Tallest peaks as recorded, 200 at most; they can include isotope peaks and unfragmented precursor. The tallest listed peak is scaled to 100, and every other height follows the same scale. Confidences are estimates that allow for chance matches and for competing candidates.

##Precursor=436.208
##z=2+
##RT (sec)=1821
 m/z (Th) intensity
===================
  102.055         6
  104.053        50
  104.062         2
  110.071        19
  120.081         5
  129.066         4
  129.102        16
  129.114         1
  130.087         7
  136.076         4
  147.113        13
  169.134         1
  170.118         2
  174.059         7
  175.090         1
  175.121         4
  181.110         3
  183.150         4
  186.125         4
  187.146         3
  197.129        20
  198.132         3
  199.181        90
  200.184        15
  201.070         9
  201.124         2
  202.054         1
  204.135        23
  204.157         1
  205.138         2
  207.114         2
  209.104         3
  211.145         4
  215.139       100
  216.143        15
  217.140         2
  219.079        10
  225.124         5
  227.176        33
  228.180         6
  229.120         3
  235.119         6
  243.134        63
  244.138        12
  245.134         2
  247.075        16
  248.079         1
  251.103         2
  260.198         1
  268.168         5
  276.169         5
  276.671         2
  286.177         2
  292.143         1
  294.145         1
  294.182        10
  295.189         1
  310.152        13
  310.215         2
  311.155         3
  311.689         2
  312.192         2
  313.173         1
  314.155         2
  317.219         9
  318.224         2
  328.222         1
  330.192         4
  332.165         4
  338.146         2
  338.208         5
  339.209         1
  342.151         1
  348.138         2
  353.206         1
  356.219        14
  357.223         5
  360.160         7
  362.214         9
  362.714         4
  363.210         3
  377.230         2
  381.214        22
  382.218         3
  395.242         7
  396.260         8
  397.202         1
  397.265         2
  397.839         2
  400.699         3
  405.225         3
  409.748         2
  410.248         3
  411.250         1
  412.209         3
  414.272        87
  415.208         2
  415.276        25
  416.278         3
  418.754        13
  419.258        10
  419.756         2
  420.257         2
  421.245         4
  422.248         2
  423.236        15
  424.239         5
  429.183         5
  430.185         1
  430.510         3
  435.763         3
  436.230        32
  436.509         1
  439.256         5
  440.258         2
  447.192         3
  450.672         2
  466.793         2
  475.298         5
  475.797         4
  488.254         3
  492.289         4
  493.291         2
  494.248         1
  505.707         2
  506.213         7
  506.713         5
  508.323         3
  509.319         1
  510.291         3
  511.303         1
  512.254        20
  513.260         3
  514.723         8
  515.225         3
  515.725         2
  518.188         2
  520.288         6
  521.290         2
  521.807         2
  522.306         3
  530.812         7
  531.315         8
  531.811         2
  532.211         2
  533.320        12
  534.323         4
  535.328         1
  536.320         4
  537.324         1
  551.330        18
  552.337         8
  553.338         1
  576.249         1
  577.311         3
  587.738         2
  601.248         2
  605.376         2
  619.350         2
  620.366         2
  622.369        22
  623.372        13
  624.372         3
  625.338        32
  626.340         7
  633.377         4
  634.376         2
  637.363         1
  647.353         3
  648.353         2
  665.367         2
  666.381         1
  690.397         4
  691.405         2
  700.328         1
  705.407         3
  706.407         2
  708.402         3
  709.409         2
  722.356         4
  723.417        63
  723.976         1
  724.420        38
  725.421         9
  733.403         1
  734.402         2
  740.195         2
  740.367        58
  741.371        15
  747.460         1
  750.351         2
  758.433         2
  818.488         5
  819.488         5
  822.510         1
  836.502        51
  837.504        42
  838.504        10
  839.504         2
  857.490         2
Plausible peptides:
1. MDLMSFK | high, 99%
PTMs: none
Calculated mass: 870.3979 Da
Bonds covered: 6 of 6
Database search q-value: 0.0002
Residues whose order the peaks leave open: none
Ions assigned:
mz,ion
104.053,imm M
120.081,imm F
129.102,y1-H2O+
130.087,y1-NH3+
147.113,y1+
219.079,a2+
247.075,b2+
248.079,b2+ isotope
276.169,y2-H2O+
294.182,y2+
295.189,y2+ isotope
313.173,y5++
332.165,a3+
342.151,b3-H2O+
360.160,b3+
381.214,y3+
382.218,y3+ isotope
447.192,int. DLMS
494.248,y4-H2O+
512.254,y4+
513.260,y4+ isotope
625.338,y5+
626.340,y5+ isotope
722.356,y6-H2O+
740.367,y6+
741.371,y6+ isotope
Looks chimeric with: ILEILTAHPLGK (3+, m/z 435.60): y2+ 204.135, b2+ 227.176, y3+ 317.219, b3+ 356.219, y4+ 414.272, y5+ 551.330, y6+ 622.369, y7+ 723.417, y8+ 836.502

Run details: The study's record names Nitratidesulfovibrio vulgaris str. Hildenborough and Methanococcus maripaludis S2. Conditions of this sample: treatment: monoculture; material: whole cells; medium: CCMA medium, anaerobic, 37 °C; time: stationary phase. Digestion was done with trypsin. Instrument: Orbitrap Exploris 480, HCD.